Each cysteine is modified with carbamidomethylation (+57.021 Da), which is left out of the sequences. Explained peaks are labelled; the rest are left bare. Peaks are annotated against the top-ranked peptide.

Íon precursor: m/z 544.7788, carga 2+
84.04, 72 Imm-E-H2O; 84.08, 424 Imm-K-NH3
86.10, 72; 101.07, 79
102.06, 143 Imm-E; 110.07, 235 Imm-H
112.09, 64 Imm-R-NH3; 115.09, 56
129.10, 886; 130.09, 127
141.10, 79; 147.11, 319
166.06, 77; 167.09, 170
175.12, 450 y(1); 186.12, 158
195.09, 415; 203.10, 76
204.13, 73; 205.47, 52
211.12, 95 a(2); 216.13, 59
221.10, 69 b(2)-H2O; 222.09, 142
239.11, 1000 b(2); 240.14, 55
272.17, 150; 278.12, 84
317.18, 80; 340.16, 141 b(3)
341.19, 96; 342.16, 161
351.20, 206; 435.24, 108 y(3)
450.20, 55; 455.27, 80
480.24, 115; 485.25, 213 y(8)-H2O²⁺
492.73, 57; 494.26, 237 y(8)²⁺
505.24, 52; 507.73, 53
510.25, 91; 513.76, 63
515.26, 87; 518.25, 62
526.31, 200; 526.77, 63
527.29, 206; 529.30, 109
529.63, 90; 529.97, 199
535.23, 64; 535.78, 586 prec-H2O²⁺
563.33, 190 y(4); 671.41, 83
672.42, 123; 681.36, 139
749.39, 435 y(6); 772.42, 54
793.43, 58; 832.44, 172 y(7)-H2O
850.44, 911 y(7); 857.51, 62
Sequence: THTGEKPYR
Estimated probability: 55%
Lower-ranked matches: THTGERPYK (30%)
Observed mass: 1087.543 Da

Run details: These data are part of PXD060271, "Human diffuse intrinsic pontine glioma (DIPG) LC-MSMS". In terms of species, the sample is from Homo sapiens. The protein sample was treated with trypsin for digestion. The spectra come from Q Exactive HF, and fragmentation was by HCD.